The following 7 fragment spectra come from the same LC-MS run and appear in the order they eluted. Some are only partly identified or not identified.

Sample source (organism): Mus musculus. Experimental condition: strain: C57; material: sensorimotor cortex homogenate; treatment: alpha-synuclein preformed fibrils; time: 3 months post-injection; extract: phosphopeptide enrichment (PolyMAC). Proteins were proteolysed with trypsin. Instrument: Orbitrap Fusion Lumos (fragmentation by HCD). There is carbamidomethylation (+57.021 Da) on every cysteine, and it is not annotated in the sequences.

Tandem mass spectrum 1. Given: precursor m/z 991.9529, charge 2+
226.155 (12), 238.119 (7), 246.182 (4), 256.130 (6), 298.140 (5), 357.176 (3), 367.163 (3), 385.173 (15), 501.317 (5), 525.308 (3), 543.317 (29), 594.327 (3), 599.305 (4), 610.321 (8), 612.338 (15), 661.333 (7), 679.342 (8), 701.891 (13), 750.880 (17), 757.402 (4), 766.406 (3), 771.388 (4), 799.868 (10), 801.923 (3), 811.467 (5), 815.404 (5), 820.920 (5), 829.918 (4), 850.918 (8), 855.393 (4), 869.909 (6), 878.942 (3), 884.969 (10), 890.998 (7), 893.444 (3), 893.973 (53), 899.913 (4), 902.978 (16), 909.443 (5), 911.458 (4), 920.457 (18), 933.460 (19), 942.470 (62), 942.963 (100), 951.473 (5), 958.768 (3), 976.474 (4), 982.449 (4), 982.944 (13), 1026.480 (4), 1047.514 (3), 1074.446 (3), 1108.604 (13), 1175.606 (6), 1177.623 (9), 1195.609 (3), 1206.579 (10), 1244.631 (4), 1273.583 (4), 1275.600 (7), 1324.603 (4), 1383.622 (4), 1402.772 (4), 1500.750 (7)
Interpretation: SPAEPKS[Phospho]PAEAKS[Phospho]PAEVK 0.99
Fragment annotation:
226.155 12 internal-PK
238.119 7 b3-18
246.182 4 y2
256.130 6 b3
298.140 5 internal-PAE
357.176 3 a4
367.163 3 b4-18
385.173 15 b4
501.317 5 unknown
525.308 3 y5-18
543.317 29 y5
594.327 3 unknown
599.305 4 unknown
610.321 8 b6
612.338 15 y6-98
661.333 7 unknown
679.342 8 b7-98
701.891 13 unknown
750.880 17 y14-98^2+
757.402 4 unknown
766.406 3 unknown
771.388 4 unknown
799.868 10 y14^2+
801.923 3 unknown
811.467 5 y8-98
815.404 5 y15-98^2+
820.920 5 unknown
829.918 4 unknown
850.918 8 y16-98^2+
855.393 4 unknown
869.909 6 b17-98^2+
878.942 3 unknown
884.969 10 unknown
890.998 7 unknown
893.444 3 unknown
893.973 53 unknown
899.913 4 y16^2+
902.978 16 unknown
909.443 5 y8
911.458 4 unknown
920.457 18 unknown
933.460 19 unknown
942.470 62 unknown
942.963 100 parent-98^2+
951.473 5 unknown
958.768 3 unknown
976.474 4 b10-98
982.449 4 unknown
982.944 13 parent-18^2+
1026.480 4 unknown
1047.514 3 b11-98
1074.446 3 b10
1108.604 13 y11-98
1175.606 6 b12-98
1177.623 9 unknown
1195.609 3 unknown
1206.579 10 y11
1244.631 4 unknown
1273.583 4 b12
1275.600 7 y12-98
1324.603 4 unknown
1383.622 4 unknown
1402.772 4 unknown
1500.750 7 y14-98

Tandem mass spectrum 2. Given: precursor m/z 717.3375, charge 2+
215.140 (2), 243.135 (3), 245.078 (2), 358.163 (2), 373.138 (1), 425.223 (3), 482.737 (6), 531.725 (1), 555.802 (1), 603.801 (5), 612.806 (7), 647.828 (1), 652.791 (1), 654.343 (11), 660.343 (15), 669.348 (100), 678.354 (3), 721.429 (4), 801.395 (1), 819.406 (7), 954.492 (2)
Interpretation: LEDEQPPTLS[Phospho]PK 0.80; alternatively LEDEQPPT[Phospho]LSPK 0.10
Same sequence; the site is what is uncertain.
Fragment annotation (best match):
215.140 2 a2
243.135 3 b2
245.078 2 unknown
358.163 2 b3
373.138 1 unknown
425.223 3 unknown
482.737 6 unknown
531.725 1 unknown
555.802 1 unknown
603.801 5 unknown
612.806 7 unknown
647.828 1 unknown
652.791 1 unknown
654.343 11 unknown
660.343 15 unknown
669.348 100 unknown
678.354 3 unknown
721.429 4 y7-98
801.395 1 y7-18
819.406 7 y7
954.492 2 unknown

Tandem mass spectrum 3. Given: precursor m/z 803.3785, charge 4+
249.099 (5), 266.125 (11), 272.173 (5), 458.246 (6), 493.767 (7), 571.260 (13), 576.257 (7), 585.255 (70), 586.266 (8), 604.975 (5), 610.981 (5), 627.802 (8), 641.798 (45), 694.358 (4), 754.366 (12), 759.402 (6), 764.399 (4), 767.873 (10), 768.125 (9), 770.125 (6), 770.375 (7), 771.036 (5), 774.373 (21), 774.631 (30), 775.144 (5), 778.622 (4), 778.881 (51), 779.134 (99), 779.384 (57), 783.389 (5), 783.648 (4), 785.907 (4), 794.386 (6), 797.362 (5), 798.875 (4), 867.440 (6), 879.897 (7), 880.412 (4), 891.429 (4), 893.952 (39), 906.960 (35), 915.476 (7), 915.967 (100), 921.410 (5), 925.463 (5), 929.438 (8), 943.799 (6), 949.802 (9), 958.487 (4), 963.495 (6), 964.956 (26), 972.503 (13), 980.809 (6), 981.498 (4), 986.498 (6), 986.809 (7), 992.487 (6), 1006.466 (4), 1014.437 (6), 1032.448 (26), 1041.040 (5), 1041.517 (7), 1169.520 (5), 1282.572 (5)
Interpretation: HQETYGSTQHLPYSEVVTS[Phospho]APGTMTRPR 0.55; alternatively HQETYGSTQHLPYSEVVT[Phospho]SAPGTMTRPR 0.20; alternatively HQETYGSTQHLPYS[Phospho]EVVTSAPGTMTRPR 0.15
Same sequence; the site is what is uncertain.
Fragment annotation (best match):
249.099 5 b2-17
266.125 11 b2
272.173 5 y2
458.246 6 y8^2+
493.767 7 y9^2+
571.260 13 unknown
576.257 7 b10-18^2+
585.255 70 b10^2+
586.266 8 unknown
604.975 5 unknown
610.981 5 unknown
627.802 8 y11^2+
641.798 45 b11^2+
694.358 4 unknown
754.366 12 unknown
759.402 6 unknown
764.399 4 unknown
767.873 10 unknown
768.125 9 unknown
770.125 6 unknown
770.375 7 unknown
771.036 5 unknown
774.373 21 unknown
774.631 30 unknown
775.144 5 unknown
778.622 4 unknown
778.881 51 parent-98^4+
779.134 99 parent-98^4+ 13C
779.384 57 parent-98^4+ 13C2
783.389 5 unknown
783.648 4 unknown
785.907 4 y15-98^2+
794.386 6 unknown
797.362 5 unknown
798.875 4 parent-18^4+
867.440 6 y16-98^2+
879.897 7 b15^2+
880.412 4 unknown
891.429 4 unknown
893.952 39 unknown
906.960 35 unknown
915.476 7 y8
915.967 100 y17-98^2+
921.410 5 unknown
925.463 5 unknown
929.438 8 b16^2+
943.799 6 unknown
949.802 9 unknown
958.487 4 unknown
963.495 6 unknown
964.956 26 y17^2+
972.503 13 y18-98^2+
980.809 6 unknown
981.498 4 unknown
986.498 6 unknown
986.809 7 unknown
992.487 6 unknown
1006.466 4 unknown
1014.437 6 b9-18
1032.448 26 b9
1041.040 5 y19-98^2+
1041.517 7 unknown
1169.520 5 b10
1282.572 5 b11

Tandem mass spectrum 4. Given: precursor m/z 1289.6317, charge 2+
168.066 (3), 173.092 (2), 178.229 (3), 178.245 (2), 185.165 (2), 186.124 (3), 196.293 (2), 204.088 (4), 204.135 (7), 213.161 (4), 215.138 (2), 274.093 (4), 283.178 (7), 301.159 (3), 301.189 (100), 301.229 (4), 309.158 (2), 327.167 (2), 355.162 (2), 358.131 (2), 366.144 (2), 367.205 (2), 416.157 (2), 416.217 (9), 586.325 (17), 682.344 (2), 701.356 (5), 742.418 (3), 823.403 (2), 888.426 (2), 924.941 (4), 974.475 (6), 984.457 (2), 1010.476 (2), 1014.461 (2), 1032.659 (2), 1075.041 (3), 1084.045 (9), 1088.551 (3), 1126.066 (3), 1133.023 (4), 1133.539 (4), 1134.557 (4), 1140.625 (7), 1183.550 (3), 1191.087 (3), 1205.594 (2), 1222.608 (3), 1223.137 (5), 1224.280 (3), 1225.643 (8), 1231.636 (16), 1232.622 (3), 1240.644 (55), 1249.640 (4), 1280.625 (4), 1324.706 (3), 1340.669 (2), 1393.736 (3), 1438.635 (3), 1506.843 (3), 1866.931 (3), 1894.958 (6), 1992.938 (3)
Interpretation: VLTPTQVMNRPSS[Phospho]ISWDGLDPGK 0.90; alternatively VLTPTQVMNRPS[Phospho]SISWDGLDPGK 0.05
Same sequence; the site is what is uncertain.
Fragment annotation (best match):
168.066 3 unknown
173.092 2 unknown
178.229 3 unknown
178.245 2 unknown
185.165 2 a2
186.124 3 y2-18
196.293 2 unknown
204.088 4 unknown
204.135 7 y2
213.161 4 b2
215.138 2 internal-LT
274.093 4 unknown
283.178 7 y3-18
301.159 3 unknown
301.189 100 y3
301.229 4 unknown
309.158 2 internal-PTQ-18
327.167 2 internal-PTQ
355.162 2 unknown
358.131 2 unknown
366.144 2 unknown
367.205 2 unknown
416.157 2 unknown
416.217 9 y4
586.325 17 y6
682.344 2 unknown
701.356 5 y7
742.418 3 unknown
823.403 2 unknown
888.426 2 unknown
924.941 4 unknown
974.475 6 y9
984.457 2 unknown
1010.476 2 unknown
1014.461 2 unknown
1032.659 2 unknown
1075.041 3 unknown
1084.045 9 y20-98^2+
1088.551 3 unknown
1126.066 3 unknown
1133.023 4 y20^2+
1133.539 4 unknown
1134.557 4 y21-98^2+
1140.625 7 b10
1183.550 3 y21^2+
1191.087 3 unknown
1205.594 2 unknown
1222.608 3 unknown
1223.137 5 unknown
1224.280 3 unknown
1225.643 8 unknown
1231.636 16 unknown
1232.622 3 unknown
1240.644 55 parent-98^2+
1249.640 4 unknown
1280.625 4 parent-18^2+
1324.706 3 b12
1340.669 2 y13-98
1393.736 3 b13-98
1438.635 3 y13
1506.843 3 unknown
1866.931 3 unknown
1894.958 6 b17-98
1992.938 3 b17

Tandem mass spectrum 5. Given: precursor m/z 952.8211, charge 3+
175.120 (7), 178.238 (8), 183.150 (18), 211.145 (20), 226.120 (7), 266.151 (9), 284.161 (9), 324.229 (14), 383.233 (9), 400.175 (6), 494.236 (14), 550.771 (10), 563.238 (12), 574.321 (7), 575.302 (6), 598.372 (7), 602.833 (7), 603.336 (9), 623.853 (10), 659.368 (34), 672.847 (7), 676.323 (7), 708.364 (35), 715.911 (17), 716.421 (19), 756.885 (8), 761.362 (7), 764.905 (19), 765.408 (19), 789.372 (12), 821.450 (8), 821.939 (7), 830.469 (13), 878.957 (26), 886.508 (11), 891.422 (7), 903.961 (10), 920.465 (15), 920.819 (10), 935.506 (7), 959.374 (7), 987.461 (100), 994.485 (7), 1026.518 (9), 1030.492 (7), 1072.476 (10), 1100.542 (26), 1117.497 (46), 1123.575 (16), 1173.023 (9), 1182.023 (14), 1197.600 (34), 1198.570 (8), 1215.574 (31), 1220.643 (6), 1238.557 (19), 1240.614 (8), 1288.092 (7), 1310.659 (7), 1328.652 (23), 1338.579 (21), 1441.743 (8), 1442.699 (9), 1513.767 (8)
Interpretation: IPLIKS[Phospho]HNDFVAILDLPEGEHQYK 0.99
Fragment annotation:
175.120 7 unknown
178.238 8 unknown
183.150 18 a2
211.145 20 b2
226.120 7 unknown
266.151 9 unknown
284.161 9 unknown
324.229 14 b3
383.233 9 unknown
400.175 6 unknown
494.236 14 y8^2+
550.771 10 y9^2+
563.238 12 unknown
574.321 7 b10-98^2+
575.302 6 y4
598.372 7 unknown
602.833 7 unknown
603.336 9 unknown
623.853 10 b11-98^2+
659.368 34 b12-98^2+
672.847 7 b11^2+
676.323 7 unknown
708.364 35 b12^2+
715.911 17 b13-98^2+
716.421 19 unknown
756.885 8 y13^2+
761.362 7 y6
764.905 19 b13^2+
765.408 19 b13^2+ 13C
789.372 12 unknown
821.450 8 b14^2+
821.939 7 unknown
830.469 13 unknown
878.957 26 b15^2+
886.508 11 b16-98^2+
891.422 7 unknown
903.961 10 unknown
920.465 15 unknown
920.819 10 unknown
935.506 7 b16^2+
959.374 7 unknown
987.461 100 y8
994.485 7 y17^2+
1026.518 9 unknown
1030.492 7 unknown
1072.476 10 unknown
1100.542 26 y9
1117.497 46 unknown
1123.575 16 unknown
1173.023 9 unknown
1182.023 14 unknown
1197.600 34 unknown
1198.570 8 unknown
1215.574 31 y10
1220.643 6 unknown
1238.557 19 unknown
1240.614 8 unknown
1288.092 7 unknown
1310.659 7 y11-18
1328.652 23 y11
1338.579 21 unknown
1441.743 8 y12
1442.699 9 unknown
1513.767 8 unknown

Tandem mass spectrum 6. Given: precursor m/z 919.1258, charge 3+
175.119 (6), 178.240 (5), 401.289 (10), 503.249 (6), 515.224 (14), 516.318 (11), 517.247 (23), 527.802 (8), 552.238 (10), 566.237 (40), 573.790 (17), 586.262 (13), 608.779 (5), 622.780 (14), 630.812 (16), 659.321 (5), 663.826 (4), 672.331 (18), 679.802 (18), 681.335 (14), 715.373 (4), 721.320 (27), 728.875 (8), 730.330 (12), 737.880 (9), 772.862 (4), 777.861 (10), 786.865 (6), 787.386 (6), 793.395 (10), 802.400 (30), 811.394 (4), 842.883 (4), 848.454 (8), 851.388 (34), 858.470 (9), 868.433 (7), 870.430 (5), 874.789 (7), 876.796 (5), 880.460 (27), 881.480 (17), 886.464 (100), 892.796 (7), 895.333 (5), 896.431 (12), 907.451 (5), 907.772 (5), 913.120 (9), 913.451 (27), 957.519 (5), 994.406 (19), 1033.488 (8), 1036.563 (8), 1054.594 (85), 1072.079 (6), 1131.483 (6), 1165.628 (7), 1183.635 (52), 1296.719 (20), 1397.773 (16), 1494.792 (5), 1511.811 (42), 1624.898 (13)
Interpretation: DRSSS[Phospho]APNVHINTIEPVNIDDLIR 0.45; alternatively DRS[Phospho]SSAPNVHINTIEPVNIDDLIR 0.25; alternatively DRSS[Phospho]SAPNVHINTIEPVNIDDLIR 0.25
Same sequence; the site is what is uncertain.
Fragment annotation (best match):
175.119 6 y1
178.240 5 unknown
401.289 10 y3
503.249 6 unknown
515.224 14 b5-98
516.318 11 y4
517.247 23 b10-98^2+
527.802 8 y9^2+
552.238 10 unknown
566.237 40 b10^2+
573.790 17 b11-98^2+
586.262 13 b6-98
608.779 5 unknown
622.780 14 b11^2+
630.812 16 b12-98^2+
659.321 5 unknown
663.826 4 unknown
672.331 18 unknown
679.802 18 b12^2+
681.335 14 b13-98^2+
715.373 4 unknown
721.320 27 b13-18^2+
728.875 8 unknown
730.330 12 b13^2+
737.880 9 b14-98^2+
772.862 4 unknown
777.861 10 b14-18^2+
786.865 6 b14^2+
787.386 6 unknown
793.395 10 unknown
802.400 30 b15-98^2+
811.394 4 unknown
842.883 4 b15-17^2+
848.454 8 unknown
851.388 34 b15^2+
858.470 9 y7
868.433 7 unknown
870.430 5 unknown
874.789 7 unknown
876.796 5 unknown
880.460 27 unknown
881.480 17 y15^2+
886.464 100 parent-98^3+
892.796 7 unknown
895.333 5 b8
896.431 12 b9-98
907.451 5 unknown
907.772 5 unknown
913.120 9 parent-18^3+
913.451 27 parent-17^3+
957.519 5 unknown
994.406 19 b9
1033.488 8 b10-98
1036.563 8 y18^2+
1054.594 85 y9
1072.079 6 y19^2+
1131.483 6 unknown
1165.628 7 y10-18
1183.635 52 y10
1296.719 20 y11
1397.773 16 y12
1494.792 5 y13-17
1511.811 42 y13
1624.898 13 y14

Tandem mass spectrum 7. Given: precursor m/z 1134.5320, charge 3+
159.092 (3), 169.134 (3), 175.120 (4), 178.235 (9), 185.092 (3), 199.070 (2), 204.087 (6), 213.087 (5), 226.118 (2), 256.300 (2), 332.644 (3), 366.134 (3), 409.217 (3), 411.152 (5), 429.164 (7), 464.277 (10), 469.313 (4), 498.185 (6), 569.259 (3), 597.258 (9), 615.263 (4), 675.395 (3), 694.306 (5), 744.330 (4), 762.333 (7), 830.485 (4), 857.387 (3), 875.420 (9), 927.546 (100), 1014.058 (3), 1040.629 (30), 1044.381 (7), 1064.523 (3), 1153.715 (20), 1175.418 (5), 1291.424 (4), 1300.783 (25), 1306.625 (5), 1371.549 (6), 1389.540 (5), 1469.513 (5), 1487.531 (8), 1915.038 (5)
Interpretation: QTSS[Phospho]SEESDEMPVPDSESVFIIPGSVLLWR 0.25; alternatively QTSSS[Phospho]EESDEMPVPDSESVFIIPGSVLLWR 0.25; alternatively QTS[Phospho]SSEESDEMPVPDSESVFIIPGSVLLWR 0.20; alternatively QTSSSEES[Phospho]DEMPVPDSESVFIIPGSVLLWR 0.15
Same sequence; the site is what is uncertain.
Fragment annotation (best match):
159.092 3 immonium W
169.134 3 unknown
175.120 4 y1
178.235 9 unknown
185.092 3 unknown
199.070 2 unknown
204.087 6 unknown
213.087 5 b2-17
226.118 2 unknown
256.300 2 unknown
332.644 3 unknown
366.134 3 unknown
409.217 3 unknown
411.152 5 unknown
429.164 7 internal-PDSE
464.277 10 y8^2+
469.313 4 unknown
498.185 6 unknown
569.259 3 unknown
597.258 9 unknown
615.263 4 internal-PDSESV
675.395 3 unknown
694.306 5 unknown
744.330 4 unknown
762.333 7 unknown
830.485 4 y7
857.387 3 unknown
875.420 9 unknown
927.546 100 y8
1014.058 3 unknown
1040.629 30 y9
1044.381 7 unknown
1064.523 3 unknown
1153.715 20 y10
1175.418 5 unknown
1291.424 4 unknown
1300.783 25 y11
1306.625 5 unknown
1371.549 6 unknown
1389.540 5 unknown
1469.513 5 b13-18
1487.531 8 b13
1915.038 5 y17